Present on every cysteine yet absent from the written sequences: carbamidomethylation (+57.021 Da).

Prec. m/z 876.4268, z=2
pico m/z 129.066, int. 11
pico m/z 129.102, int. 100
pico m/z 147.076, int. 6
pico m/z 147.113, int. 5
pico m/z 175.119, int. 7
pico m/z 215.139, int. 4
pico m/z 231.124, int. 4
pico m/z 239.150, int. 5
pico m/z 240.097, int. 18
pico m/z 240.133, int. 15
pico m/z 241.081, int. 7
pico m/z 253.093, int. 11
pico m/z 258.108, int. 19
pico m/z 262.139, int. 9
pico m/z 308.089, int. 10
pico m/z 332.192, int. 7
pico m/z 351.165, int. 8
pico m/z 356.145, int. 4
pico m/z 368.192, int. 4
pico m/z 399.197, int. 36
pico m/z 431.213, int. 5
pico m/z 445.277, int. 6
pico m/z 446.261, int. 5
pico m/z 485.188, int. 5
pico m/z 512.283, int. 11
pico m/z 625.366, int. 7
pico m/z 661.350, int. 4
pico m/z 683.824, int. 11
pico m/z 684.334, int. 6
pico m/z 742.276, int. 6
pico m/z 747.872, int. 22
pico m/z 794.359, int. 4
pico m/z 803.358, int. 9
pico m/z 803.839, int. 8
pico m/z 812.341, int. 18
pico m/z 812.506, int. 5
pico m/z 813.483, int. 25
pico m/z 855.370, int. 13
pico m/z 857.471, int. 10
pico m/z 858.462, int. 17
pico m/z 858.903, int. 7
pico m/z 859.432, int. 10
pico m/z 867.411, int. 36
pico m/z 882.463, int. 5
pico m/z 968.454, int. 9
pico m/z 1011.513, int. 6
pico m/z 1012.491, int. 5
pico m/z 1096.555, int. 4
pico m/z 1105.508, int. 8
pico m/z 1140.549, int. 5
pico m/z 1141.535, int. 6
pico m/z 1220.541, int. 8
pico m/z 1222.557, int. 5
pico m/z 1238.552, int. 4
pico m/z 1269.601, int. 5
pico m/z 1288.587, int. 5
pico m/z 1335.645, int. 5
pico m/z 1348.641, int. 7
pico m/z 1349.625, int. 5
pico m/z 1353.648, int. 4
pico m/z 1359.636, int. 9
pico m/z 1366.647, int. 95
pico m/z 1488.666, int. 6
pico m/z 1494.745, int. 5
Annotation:
mz,ion
147.11,y1
262.14,y2
399.20,y3
512.28,y4
625.37,y5
882.46,y7
1011.51,y8
1140.55,y9
1269.60,y10
1366.65,y11
683.82,y11^2
1494.75,y12
747.87,y12^2
258.11,b2
1353.65,b11
129.10,y1-18
1348.64,y11-18
1349.63,y11-17
240.10,b2-18
241.08,b2-17
368.19,b3-18
1222.56,b10-18
1335.65,b11-18
794.36,b13-18^2
867.41,p-18^2
253.09,int. HD
356.15,int. PEE
485.19,int. PEEE
Call: EQKPEEEEQLIHDK
Posterior probability: 99%
Modified residues: none
Chemical formula: C74H118N20O29
Mass error: +1.0 ppm
Explained intensity: 61%
Source protein: Solute carrier family 12 member 5 isoform X2 (slc12a5a, A0AC58JWK6)
Taxon: Danio rerio
Measured neutral mass: 1750.839 Da
Order not fixed by the main ion series: E1-Q2, E8-Q9

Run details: The analysed material came from Danio rerio. Recorded for this sample: material: whole brain homogenate. Proteolysis: trypsin. For these measurements the instrument was Q Exactive.